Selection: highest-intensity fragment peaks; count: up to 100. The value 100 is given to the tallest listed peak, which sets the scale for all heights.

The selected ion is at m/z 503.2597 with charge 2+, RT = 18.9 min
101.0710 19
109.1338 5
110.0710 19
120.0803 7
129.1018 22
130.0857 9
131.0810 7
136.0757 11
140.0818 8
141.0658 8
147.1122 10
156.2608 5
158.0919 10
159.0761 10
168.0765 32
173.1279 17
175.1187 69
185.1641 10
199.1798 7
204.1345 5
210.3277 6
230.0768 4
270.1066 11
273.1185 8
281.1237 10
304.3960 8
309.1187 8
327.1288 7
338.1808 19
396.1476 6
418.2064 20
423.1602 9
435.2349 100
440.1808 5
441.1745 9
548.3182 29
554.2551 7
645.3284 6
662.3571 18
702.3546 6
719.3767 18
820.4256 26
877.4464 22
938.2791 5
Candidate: QGTGNLPYR
Assignment confidence: 99%
Molecular formula: C43H68N14O14 | Calculated monoisotopic mass: 1004.5039 Da | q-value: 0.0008 | Protein match: JmjC domain-containing protein (PCOR1329_LOCUS82598, A0ABN9Y509) | Observed mass: 1004.505 Da | Order not fixed by the main ion series: none
Labelled peaks: a_1 (101.0710), GT-CO internal (131.0810), imm. Y (136.0757), GT-H2O internal (141.0658), a_2 (158.0919), GT internal (159.0761), b_2-H2O (168.0765), y_1 (175.1187), b_3-NH3 (270.1066), TGN internal (273.1185), b_4-NH3 (327.1288), y_2 (338.1808), y_3-NH3 (418.2064), y_3 (435.2349), b_5-H2O (440.1808), b_5-NH3 (441.1745), y_4 (548.3182), b_6-NH3 (554.2551), y_5-NH3 (645.3284), y_5 (662.3571), y_6-NH3 (702.3546), y_6 (719.3767), y_7 (820.4256), y_8 (877.4464)

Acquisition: The sample derives from Prorocentrum donghaiense. Experimental condition: material: cells (field phytoplankton); setting: coastal sea, dinoflagellate bloom area; extract: tryptic peptides, high-pH reversed-phase fraction. The digestion used trypsin. The measurements used Q Exactive HF as the mass spectrometer and HCD for fragmentation.